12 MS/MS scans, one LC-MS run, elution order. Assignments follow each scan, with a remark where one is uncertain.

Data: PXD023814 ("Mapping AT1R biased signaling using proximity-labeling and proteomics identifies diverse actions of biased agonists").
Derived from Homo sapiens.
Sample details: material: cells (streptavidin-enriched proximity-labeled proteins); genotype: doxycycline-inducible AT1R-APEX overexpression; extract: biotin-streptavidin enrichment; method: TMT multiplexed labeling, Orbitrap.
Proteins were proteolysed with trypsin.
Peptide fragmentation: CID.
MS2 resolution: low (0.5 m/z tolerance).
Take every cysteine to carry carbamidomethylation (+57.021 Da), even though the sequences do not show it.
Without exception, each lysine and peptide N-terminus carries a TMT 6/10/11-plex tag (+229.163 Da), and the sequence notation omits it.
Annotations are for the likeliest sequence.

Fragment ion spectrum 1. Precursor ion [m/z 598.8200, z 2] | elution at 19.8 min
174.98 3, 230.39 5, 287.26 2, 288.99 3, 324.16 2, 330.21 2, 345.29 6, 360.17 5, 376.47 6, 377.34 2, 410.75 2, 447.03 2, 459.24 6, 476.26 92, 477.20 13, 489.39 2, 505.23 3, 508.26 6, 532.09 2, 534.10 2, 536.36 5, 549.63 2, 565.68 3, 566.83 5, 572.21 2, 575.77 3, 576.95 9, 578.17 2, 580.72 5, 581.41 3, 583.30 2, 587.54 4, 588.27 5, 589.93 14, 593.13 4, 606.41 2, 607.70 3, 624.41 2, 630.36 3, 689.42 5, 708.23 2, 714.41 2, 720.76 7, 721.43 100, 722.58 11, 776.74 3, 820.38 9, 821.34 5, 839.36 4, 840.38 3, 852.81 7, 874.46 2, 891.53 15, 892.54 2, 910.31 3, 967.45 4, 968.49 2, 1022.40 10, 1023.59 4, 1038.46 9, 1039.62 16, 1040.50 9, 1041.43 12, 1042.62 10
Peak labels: 174.98 (y1 +R) | 476.26 (y4 +VAM) | 839.36 (y7 +TFD) | 910.31 (y8 +A) | 287.26 (b1 +G) | 606.41 (b4 +ATF) | 721.43 (b5 +D) | 820.38 (b6 +V) | 891.53 (b7 +A) | 1022.40 (b8 +M) | 360.17 (y3-NH3) | 588.27 (b4-H2O) | 330.21 (a2) | 589.93 (precursor-H2O 2+) | 477.20 (y4 13C) | 722.58 (b5 13C) | 840.38 (y7 13C) | 1023.59 (b8 13C)
Possible identities:
* GATFDVAMR, probability 0.99
Modifications: only the fixed ones
Matched intensity: 59%
Cleavages seen: 7 of 8
Protein: Pyruvate carboxylase, mitochondrial (PC, P11498)
Termini: one end was not made by the enzyme

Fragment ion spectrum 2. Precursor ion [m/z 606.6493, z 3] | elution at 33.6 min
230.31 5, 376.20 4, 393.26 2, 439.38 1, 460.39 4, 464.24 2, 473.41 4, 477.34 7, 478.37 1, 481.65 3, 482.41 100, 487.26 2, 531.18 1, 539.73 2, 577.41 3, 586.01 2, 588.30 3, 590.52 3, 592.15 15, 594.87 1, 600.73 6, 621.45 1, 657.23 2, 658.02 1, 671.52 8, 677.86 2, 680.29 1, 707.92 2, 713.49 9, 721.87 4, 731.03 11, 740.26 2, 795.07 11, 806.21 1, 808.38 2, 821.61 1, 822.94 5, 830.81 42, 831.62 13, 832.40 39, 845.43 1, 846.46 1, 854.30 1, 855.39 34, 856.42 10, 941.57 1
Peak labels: 376.20 (y1 +K) | 477.34 (y2 +T) | 941.57 (y6) | 677.86 (y9 2+ +LYD[Cation:Na]) | 713.49 (y10 2+ +A) | 393.26 (b1 +Y) | 464.24 (b2 +A) | 577.41 (b3 +L) | 671.52 (b9 2+) | 721.87 (b10 2+ +T) | 460.39 (y2-NH3) | 588.30 (y3-H2O) | 600.73 (precursor-H2O 3+) | 478.37 (y2 13C)
Possible identities:
* YALYDATYETK and a sodium ion in place of a proton (+21.982 Da), position not fixed by the fragments, probability 0.40

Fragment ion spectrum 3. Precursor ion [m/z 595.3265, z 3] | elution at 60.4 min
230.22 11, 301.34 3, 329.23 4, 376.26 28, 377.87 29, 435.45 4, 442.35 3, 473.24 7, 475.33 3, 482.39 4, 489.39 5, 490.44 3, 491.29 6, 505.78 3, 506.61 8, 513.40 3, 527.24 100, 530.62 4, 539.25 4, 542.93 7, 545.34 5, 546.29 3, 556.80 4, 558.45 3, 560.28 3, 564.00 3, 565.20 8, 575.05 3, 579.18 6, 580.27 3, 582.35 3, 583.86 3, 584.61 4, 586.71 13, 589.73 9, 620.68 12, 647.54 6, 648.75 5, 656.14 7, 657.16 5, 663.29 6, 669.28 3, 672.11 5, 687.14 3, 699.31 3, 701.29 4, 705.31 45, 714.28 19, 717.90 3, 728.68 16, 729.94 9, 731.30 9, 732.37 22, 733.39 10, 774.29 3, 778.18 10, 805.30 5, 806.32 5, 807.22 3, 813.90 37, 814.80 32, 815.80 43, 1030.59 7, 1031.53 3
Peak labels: 376.26 (y1 +K) | 491.29 (y2 +D) | 732.37 (y4 +LQ) | 728.68 (y10 2+) | 329.23 (b1 +V) | 442.35 (b2 +L) | 731.30 (b4 +CE) | 705.31 (b10 2+) | 473.24 (y2-H2O) | 527.24 (y7 2+ or b7 2+) | 714.28 (y4-H2O or b4-NH3) | 589.73 (precursor-H2O 3+) | 733.39 (y4 13C)
Possible identities:
* VLCELADLQDK with a sodium ion in place of a proton (+21.982 Da); the site is not settled, probability 0.90
Protein: T-complex protein 1 subunit alpha (TCP1, P17987)

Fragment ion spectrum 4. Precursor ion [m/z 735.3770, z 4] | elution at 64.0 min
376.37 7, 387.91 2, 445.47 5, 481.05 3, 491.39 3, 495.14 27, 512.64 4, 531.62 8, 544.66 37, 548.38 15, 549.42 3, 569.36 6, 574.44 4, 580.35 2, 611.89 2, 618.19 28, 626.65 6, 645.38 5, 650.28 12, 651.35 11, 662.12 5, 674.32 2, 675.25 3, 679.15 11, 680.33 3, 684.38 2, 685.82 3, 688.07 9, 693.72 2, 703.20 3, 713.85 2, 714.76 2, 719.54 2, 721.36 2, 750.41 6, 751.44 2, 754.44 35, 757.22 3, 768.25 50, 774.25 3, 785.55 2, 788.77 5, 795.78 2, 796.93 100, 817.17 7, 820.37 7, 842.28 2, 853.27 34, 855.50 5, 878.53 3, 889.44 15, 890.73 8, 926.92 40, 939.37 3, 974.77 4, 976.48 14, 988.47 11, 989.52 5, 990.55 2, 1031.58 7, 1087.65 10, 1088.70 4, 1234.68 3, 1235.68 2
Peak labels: 376.37 (y1 +K) | 491.39 (y2 +D) | 548.38 (y3 +G) | 750.41 (y5 +AM) | 878.53 (y6 +Q) | 768.25 (y12 2+) | 853.27 (y14 2+ +IG) | 926.92 (y15 2+ +F) | 618.19 (y15 3+) | 976.48 (y16 2+ +V) | 574.44 (b3 +CLA) | 645.38 (b4 +A) | 889.44 (b6 +ED) | 988.47 (b7 +V) | 1087.65 (b8 +V) | 1234.68 (b9 +F) | 549.42 (y3 13C) | 751.44 (y5 13C) | 989.52 (b7 13C) | 1088.70 (b8 13C) | 1235.68 (b9 13C)
Possible identities:
* CLAAEDVVFIGPDTHAIQAMGDK plus a sodium ion in place of a proton (+21.982 Da), site not determined, probability 0.90
Protein: Propionyl-CoA carboxylase alpha chain, mitochondrial (PCCA, P05165)

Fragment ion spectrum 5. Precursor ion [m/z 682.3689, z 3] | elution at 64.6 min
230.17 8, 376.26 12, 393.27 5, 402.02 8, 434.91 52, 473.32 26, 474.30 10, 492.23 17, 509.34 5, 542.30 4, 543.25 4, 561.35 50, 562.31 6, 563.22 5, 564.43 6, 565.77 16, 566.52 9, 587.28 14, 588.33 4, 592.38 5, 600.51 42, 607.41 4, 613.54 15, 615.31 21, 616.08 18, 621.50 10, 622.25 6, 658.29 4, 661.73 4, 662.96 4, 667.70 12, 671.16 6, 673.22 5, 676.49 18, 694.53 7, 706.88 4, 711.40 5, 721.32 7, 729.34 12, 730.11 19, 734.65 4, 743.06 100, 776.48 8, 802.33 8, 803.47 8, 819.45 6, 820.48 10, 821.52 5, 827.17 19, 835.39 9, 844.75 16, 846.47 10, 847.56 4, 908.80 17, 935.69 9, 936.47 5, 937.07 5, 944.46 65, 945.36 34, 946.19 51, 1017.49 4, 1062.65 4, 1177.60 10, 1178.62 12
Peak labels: 376.26 (y1 +K) | 561.35 (y3 +GQ) | 846.47 (y6 +LGD) | 492.23 (y7 2+ +D[Cation:Na]) | 613.54 (y9 2+ +LE) | 662.96 (y10 2+ +V) | 776.48 (y12 2+ +LN) | 827.17 (y13 2+ +T) | 393.27 (b1 +Y) | 607.41 (b3 +TL) | 721.32 (b4 +N) | 820.48 (b5 +V) | 1062.65 (b7 +LE) | 600.51 (b8 2+ +D[Cation:Na]) | 743.06 (b11 2+ +LGD) | 835.39 (b13 2+ +GQ) | 658.29 (y4-H2O) | 803.47 (b5-NH3) | 562.31 (y3 13C) | 821.52 (b5 13C) | 847.56 (y6 13C)
Possible identities:
* YTLNVLEDLGDGQK with a sodium ion in place of a proton (+21.982 Da); the site is not settled, probability 0.90
Protein: Plastin-3 (PLS3, P13797)

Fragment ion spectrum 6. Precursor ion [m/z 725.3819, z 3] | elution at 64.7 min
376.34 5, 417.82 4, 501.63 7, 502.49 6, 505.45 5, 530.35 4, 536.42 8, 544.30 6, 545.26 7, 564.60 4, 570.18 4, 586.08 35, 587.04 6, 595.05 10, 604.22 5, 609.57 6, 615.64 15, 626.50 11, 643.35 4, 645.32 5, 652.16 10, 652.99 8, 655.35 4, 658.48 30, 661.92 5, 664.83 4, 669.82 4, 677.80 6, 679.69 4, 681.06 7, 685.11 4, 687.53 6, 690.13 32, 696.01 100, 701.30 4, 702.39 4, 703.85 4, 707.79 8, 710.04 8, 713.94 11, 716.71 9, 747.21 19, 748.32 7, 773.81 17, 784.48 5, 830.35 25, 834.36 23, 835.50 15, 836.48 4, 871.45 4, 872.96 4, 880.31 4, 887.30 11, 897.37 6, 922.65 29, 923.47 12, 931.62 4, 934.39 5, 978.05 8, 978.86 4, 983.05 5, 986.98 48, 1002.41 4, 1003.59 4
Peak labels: 871.45 (y8) | 747.21 (b5) | 834.36 (b6 +S) | 1002.41 (b8 +PA) | 595.05 (b10 2+ +SV) | 652.16 (b11 2+ +D) | 773.81 (b13 2+ +NQ) | 830.35 (b14 2+ +L) | 887.30 (b15 2+ +N) | 922.65 (b16 2+ +A) | 986.98 (b17 2+ +Q) | 586.08 (b10-H2O 2+) | 748.32 (b5 13C) | 835.50 (b6 13C)
Possible identities:
* IADAFSPASVDNQLNAQLA, probability 0.90
Modifications: only the fixed ones
Matched intensity: 37%
Cleavages seen: 10 of 18
Protein: Lipolysis-stimulated lipoprotein receptor (LSR, Q86X29)
Termini: one end was not made by the enzyme

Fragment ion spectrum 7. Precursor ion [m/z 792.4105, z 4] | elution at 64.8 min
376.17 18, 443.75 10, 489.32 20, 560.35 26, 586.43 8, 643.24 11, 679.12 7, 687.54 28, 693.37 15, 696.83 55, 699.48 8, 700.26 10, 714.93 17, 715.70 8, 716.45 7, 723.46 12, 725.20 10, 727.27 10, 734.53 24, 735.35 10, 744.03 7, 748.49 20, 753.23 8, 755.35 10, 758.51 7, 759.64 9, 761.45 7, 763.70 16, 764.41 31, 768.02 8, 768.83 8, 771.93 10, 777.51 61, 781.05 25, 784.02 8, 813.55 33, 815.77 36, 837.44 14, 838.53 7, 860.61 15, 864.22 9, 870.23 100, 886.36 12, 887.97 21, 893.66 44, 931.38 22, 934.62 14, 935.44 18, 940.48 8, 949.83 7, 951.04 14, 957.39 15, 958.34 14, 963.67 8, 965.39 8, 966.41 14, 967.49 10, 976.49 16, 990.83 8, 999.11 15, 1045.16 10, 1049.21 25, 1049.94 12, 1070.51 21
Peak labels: 376.17 (y1 +K) | 489.32 (y2 +L) | 560.35 (y3 +A) | 723.46 (y4 +Y) | 837.44 (y5 +N) | 813.55 (y12 2+) | 870.23 (y13 2+ +I) | 934.62 (y14 2+ +E) | 1049.21 (y16 2+ +TQ) | 643.24 (b4) | 886.36 (b6 +NE) | 957.39 (b7 +A) | 1070.51 (b8 +I) | 940.48 (b7-NH3) | 838.53 (y5 13C)
Possible identities:
* QLGDNEAITQEIVGCAHLENYALK with a sodium ion in place of a proton (+21.982 Da) (unlocalised), probability 0.90
Protein: Vacuolar protein sorting-associated protein VTA1 homolog (VTA1, Q9NP79)

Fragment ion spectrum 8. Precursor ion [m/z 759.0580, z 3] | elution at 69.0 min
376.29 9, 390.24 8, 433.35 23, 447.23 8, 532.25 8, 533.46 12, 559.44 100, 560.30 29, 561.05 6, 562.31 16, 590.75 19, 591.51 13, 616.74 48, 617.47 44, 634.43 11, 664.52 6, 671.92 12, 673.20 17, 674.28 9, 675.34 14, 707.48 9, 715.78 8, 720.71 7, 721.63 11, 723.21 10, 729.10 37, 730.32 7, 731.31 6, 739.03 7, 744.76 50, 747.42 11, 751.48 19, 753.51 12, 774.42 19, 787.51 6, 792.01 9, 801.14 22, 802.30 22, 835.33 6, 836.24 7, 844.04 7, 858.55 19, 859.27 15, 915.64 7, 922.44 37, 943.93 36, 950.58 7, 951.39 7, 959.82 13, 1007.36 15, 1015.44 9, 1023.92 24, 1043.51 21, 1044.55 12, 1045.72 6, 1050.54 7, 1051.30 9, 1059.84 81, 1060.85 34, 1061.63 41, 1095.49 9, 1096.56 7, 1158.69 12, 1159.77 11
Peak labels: 376.29 (y1 +K) | 433.35 (y2 +G) | 562.31 (y3 +E) | 675.34 (y4 +L) | 835.33 (y5 +C) | 1095.49 (y7 +FL) | 616.74 (y8 2+ +D[Cation:Na]) | 751.48 (y11 2+ +PGD) | 858.55 (y13 2+ +LT) | 943.93 (y15 2+ +GI) | 390.24 (b1 +C) | 447.23 (b2 +G) | 774.42 (b5 +ILT) | 1043.51 (b8 +PGD) | 590.75 (b9 2+ +D[Cation:Na]) | 664.52 (b10 2+ +F) | 801.14 (b12 2+ +LC) | 950.58 (b15 2+ +LEG) | 792.01 (b12-H2O 2+) | 532.25 (a3) | 1044.55 (b8 13C) | 1096.56 (y7 13C)
Possible identities:
* CGILTPGDDFLCLEGK plus a sodium ion in place of a proton (+21.982 Da), site not determined, probability 0.90
Protein: Plasma membrane calcium-transporting ATPase 4 (ATP2B4, P23634)

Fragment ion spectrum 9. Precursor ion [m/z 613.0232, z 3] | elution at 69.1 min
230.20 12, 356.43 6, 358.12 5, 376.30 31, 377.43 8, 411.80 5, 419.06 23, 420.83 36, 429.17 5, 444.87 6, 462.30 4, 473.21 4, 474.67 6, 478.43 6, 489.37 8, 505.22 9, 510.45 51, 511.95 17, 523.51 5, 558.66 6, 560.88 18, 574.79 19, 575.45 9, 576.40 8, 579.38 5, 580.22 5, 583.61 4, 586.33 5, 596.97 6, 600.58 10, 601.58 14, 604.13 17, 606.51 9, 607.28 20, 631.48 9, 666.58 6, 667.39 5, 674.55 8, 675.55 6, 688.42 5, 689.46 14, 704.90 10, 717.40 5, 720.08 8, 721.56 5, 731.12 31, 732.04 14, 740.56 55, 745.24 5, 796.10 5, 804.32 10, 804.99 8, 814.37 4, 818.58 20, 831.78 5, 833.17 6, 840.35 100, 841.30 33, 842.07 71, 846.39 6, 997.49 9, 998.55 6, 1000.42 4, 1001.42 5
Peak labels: 376.30 (y1 +K) | 505.22 (y2 +E) | 689.46 (y4 +LA) | 840.35 (y5 +E[Cation:Na]) | 420.83 (y5 2+) | 478.43 (y6 2+ +D) | 704.90 (y10 2+) | 740.56 (y11 2+ +A) | 358.12 (b1 +Q) | 429.17 (b2 +A) | 997.49 (b7) | 574.79 (b8 2+ +E[Cation:Na]) | 631.48 (b9 2+ +L) | 731.12 (b11 2+ +AE) | 607.28 (precursor-H2O 3+) | 377.43 (y1 13C) | 841.30 (y5 13C) | 998.55 (b7 13C)
Possible identities:
* QAVQILDELAEK with a sodium ion in place of a proton (+21.982 Da); the site is not settled, probability 0.90
Protein: Endophilin-A2 (SH3GL1, Q99961)

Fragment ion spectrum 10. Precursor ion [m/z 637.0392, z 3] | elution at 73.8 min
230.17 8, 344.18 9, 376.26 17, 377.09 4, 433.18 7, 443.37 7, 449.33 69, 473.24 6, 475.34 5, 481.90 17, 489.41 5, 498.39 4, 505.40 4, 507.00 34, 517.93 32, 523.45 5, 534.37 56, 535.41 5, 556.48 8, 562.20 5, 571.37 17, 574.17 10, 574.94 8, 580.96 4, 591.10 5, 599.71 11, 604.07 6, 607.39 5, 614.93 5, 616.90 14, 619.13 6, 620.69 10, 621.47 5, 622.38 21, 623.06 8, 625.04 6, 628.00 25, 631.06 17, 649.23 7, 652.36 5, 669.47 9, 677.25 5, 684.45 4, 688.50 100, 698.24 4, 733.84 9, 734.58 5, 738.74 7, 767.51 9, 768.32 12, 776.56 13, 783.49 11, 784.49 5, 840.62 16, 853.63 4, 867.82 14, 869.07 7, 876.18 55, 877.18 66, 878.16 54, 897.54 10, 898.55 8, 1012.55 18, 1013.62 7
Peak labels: 376.26 (y1 +K) | 433.18 (y2 +G) | 534.37 (y3 +T) | 571.37 (y8 2+) | 620.69 (y9 2+ +V) | 733.84 (y11 2+ +LI) | 783.49 (y12 2+ +V) | 344.18 (b1 +N) | 443.37 (b2 +V) | 556.48 (b3 +L) | 669.47 (b4 +I) | 688.50 (b10 2+) | 767.51 (b12 2+ +TG) | 449.33 (y6 2+ or b6 2+) | 507.00 (y7 2+ or b7 2+) | 897.54 (y6 or b6) | 1012.55 (y7 or b7) | 631.06 (precursor-H2O 3+) | 377.09 (y1 13C) | 535.41 (y3 13C)
Possible identities:
* NVLIVEDIIDTGK with a sodium ion in place of a proton (+21.982 Da); the site is not settled, probability 0.90
Protein: Hypoxanthine-guanine phosphoribosyltransferase (HPRT1, P00492)

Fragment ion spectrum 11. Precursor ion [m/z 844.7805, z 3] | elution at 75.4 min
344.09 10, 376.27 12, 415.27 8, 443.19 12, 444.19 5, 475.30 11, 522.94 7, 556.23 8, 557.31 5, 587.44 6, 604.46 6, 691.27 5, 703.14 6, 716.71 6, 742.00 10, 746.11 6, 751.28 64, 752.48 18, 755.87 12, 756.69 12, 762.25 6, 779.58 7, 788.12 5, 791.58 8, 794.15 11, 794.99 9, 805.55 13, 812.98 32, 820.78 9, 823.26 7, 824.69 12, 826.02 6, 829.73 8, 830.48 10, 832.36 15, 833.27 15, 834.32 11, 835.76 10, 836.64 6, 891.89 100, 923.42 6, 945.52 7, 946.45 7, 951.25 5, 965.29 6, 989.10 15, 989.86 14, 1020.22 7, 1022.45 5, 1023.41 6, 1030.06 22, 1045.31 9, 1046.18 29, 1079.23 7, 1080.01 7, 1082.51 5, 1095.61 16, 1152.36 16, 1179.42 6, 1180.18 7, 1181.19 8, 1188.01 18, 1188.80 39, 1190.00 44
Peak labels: 475.30 (y2 +VK) | 604.46 (y3 +E) | 751.28 (y4 +F) | 923.42 (y6 +GD) | 1022.45 (y7 +V) | 794.15 (y12 2+) | 989.10 (y15 2+ +FEI) | 1045.31 (y16 2+ +I) | 344.09 (b1 +N) | 443.19 (b2 +V) | 556.23 (b3 +I) | 832.36 (b5 +FE) | 945.52 (b6 +I) | 755.87 (b11 2+) | 805.55 (b12 2+ +V) | 891.89 (b14 2+ +GD) | 742.00 (y11-H2O 2+) | 415.27 (a2) | 376.27 (y1 or y4 2+) | 444.19 (b2 13C) | 752.48 (y4 13C)
Possible identities:
* NVIFEISPTEEVGDFEVK plus a sodium ion in place of a proton (+21.982 Da), site not determined, probability 0.90
Protein: Ras GTPase-activating-like protein IQGAP1 (IQGAP1, P46940)

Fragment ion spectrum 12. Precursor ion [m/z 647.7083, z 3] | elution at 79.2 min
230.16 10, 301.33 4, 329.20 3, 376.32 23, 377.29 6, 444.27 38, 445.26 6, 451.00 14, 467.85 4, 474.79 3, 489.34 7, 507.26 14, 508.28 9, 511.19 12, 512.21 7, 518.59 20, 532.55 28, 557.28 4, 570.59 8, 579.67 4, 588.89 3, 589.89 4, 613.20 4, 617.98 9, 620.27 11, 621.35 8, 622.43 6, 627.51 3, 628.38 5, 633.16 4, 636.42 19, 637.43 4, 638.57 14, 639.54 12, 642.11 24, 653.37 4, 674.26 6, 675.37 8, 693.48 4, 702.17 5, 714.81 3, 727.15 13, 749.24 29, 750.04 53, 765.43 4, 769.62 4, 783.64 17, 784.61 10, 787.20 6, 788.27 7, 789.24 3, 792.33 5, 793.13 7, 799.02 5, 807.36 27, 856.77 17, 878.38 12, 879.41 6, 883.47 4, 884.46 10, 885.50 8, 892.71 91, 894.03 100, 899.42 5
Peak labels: 376.32 (y1 +K) | 489.34 (y2 +L) | 451.00 (y5 2+ +IE[Cation:Na]F) | 807.36 (y11 2+) | 329.20 (b1 +V) | 444.27 (b2 +D) | 557.28 (b3 +L) | 727.15 (b10 2+) | 783.64 (b11 2+ +L) | 301.33 (a1) | 636.42 (y3 or y8 2+) | 642.11 (precursor-H2O 3+) | 377.29 (y1 13C) | 445.26 (b2 13C)
Possible identities:
* VDLLNQEIEFLK with a sodium ion in place of a proton (+21.982 Da) (unlocalised), probability 0.90
Protein: Keratin, type II cytoskeletal 2 epidermal (KRT2, P35908)